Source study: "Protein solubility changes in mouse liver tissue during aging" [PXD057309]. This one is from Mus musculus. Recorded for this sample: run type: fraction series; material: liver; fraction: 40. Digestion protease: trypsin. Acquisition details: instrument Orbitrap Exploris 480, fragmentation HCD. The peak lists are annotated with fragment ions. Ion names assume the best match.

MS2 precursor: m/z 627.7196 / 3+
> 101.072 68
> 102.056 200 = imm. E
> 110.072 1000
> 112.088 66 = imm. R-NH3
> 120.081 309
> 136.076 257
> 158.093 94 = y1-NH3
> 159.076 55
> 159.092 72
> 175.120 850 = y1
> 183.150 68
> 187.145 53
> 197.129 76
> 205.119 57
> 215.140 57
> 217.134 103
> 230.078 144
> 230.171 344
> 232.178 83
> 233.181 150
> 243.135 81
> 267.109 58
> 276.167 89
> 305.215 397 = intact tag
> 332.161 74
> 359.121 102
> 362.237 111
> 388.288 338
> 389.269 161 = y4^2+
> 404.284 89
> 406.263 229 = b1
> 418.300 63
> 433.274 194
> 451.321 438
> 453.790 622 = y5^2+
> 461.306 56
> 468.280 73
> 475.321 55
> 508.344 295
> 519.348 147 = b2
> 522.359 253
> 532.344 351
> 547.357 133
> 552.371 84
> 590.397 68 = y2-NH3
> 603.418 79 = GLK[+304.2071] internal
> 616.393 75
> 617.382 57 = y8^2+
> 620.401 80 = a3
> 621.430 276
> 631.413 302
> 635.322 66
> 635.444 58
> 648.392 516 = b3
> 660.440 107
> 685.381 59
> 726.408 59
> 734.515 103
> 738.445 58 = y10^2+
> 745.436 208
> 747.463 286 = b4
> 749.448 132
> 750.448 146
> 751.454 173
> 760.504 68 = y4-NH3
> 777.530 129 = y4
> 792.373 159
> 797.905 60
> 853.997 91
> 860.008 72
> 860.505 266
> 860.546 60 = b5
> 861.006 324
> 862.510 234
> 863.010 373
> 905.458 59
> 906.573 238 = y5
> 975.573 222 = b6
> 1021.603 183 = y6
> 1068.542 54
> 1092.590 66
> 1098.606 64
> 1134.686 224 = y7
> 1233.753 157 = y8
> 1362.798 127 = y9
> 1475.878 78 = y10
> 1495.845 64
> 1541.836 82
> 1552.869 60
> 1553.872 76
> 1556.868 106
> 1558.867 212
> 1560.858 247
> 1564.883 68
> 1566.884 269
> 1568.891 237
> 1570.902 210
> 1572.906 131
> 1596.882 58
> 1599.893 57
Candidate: [+304.2071]-TLEVIDEGLK[+304.2071]R (99%)
Modified residues: a TMTpro tag on the N-terminus and a TMTpro tag on K10 | Monoisotopic mass: 1880.1228 Da | Precursor error: +7.5 ppm | Explained intensity: 32% | Cleavages seen: 8 of 10 | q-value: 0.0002 | Protein match: Histidine protein methyltransferase 1 homolog (Mettl18, Q9CZ09)